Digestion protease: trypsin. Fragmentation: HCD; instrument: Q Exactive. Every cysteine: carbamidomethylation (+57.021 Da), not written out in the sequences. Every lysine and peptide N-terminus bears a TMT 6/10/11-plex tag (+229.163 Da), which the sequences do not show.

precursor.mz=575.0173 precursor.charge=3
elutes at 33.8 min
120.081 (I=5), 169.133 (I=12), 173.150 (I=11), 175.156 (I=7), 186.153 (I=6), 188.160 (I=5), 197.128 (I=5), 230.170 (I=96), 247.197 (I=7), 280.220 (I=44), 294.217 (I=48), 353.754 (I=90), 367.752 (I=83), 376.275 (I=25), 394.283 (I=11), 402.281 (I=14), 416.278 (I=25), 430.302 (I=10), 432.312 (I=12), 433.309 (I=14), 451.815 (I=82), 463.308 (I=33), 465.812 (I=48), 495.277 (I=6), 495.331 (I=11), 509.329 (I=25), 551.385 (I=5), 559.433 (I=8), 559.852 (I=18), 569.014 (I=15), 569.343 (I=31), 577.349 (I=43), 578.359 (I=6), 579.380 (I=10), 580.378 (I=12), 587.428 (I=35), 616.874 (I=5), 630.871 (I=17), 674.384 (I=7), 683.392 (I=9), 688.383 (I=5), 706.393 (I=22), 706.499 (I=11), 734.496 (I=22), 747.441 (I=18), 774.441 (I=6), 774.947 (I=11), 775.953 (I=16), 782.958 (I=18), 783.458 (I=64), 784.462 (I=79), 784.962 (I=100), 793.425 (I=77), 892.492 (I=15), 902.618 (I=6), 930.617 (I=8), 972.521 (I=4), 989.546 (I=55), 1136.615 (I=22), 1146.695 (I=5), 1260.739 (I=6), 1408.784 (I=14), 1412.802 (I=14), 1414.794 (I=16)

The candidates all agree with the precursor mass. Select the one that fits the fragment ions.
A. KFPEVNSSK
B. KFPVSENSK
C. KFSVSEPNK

KFPVSENSK, labeled B.

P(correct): 0.99
Annotation: 376.275: y1, 463.308: y2, 577.349: y3, 706.393: y4, 793.425: y5, 892.492: y6, 989.546: y7, 495.277: y7++, 1136.615: y8, 587.428: b1, 294.217: b1++, 734.496: b2, 367.752: b2++, 416.278: b3++, 930.617: b4, 465.812: b4++, 509.329: b5++, 1146.695: b6, 1260.739: b7, 630.871: b7++, 674.384: b8++, 688.383: y4-H2O, 972.521: y7-NH3, 559.433: a1, 706.499: a2, 902.618: a4, 569.014: precursor-H2O+++, 569.343: precursor-NH3+++, 169.133: int PV-CO, 197.128: int PV, 120.081: imm(F), 230.170: cleaved tag